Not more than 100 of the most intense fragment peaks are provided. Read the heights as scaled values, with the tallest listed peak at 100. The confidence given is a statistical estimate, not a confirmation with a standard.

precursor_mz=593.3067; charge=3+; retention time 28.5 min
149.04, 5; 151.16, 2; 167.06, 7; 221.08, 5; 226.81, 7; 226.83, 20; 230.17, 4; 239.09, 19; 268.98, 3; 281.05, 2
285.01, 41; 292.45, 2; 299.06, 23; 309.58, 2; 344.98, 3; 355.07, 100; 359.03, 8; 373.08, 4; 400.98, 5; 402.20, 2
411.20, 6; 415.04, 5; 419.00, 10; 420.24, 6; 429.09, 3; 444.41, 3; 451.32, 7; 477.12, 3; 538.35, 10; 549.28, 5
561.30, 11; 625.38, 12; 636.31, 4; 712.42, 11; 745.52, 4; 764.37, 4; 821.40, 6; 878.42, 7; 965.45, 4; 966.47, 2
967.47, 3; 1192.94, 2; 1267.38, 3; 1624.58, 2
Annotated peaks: 420.24 b1 | 451.32 y1 | 538.35 y2 | 549.28 b2 | 625.38 y3 | 636.31 b3 | 712.42 y4 | 764.37 b4 | 821.40 b5 | 878.42 b6 | 965.45 b7
Candidates, best first: {"[TMTpro]-DESQGGSTSSSK[TMTpro]": 0.99}
PTMs: a TMTpro tag on the N-terminus and a TMTpro tag on K12
Formula: C59[13C]14H122N16[15N]4O30
Error: -0.2 ppm
Intensity explained: 19%
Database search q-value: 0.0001
Source protein: Outer membrane protein beta-barrel domain-containing protein (Bd3226, Q6MID6)
Residues: 154-165
Observed mass: 1776.898 Da

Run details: The sample comes from Bdellovibrio bacteriovorus HD100. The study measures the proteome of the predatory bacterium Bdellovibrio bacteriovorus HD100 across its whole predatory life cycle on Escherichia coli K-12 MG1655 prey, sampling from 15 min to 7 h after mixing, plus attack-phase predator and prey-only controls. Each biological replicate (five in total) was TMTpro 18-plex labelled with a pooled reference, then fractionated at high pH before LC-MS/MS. Conditions of this sample: strain: HD100 and K-12 MG1655; material: cell pellet; genotype: wild type; medium: Ca/HEPES buffer. For digestion, trypsin was used. MS used: Orbitrap Fusion Lumos.